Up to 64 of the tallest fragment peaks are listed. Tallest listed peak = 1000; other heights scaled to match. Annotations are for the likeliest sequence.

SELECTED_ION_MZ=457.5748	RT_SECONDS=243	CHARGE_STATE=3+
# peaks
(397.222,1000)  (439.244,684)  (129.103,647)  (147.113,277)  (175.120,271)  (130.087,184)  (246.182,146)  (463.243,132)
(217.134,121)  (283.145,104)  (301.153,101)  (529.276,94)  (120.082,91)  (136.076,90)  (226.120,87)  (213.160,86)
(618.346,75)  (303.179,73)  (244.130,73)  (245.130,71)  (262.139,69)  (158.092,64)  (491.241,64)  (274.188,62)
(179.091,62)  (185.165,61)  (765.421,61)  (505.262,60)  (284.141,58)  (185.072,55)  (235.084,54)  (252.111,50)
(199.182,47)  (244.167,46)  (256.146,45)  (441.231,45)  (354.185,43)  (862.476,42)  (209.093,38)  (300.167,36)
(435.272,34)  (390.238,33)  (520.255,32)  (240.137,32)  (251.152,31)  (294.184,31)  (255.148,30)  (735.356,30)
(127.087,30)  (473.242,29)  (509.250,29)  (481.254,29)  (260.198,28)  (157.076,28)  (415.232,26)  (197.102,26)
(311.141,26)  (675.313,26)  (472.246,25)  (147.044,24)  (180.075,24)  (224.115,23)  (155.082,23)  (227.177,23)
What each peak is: [(147.113, "y1 +K"), (262.139, "y2 +D"), (390.238, "y3 +K"), (505.262, "y4 +D"), (618.346, "y5 +I"), (765.421, "y6 +F"), (862.476, "y7 +P"), (509.250, "b4"), (491.241, "b8(2+)"), (129.103, "y1-18"), (130.087, "y1-17"), (244.130, "y2-18"), (240.137, "b2-18"), (735.356, "b6-18"), (481.254, "a4"), (120.082, "imm(F)")]
Hits: {"EKNHPFIDKDK": "near certain, 99%"}
Elemental formula: C61H95N17O19; Calculated mass: 1369.6990 Da; Matched intensity: 29%; Cleavages seen: 7 of 10; Neutral mass: 1369.703 Da; Order not shown by the fragments: E1-H4

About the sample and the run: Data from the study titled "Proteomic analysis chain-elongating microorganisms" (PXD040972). Recorded for this sample: organism: Clostridium kluyveri-dominated enrichment culture; material: cell pellet; medium: mineral medium. Proteolysis: trypsin. Fragmentation was carried out by HCD, with Q Exactive as the instrument.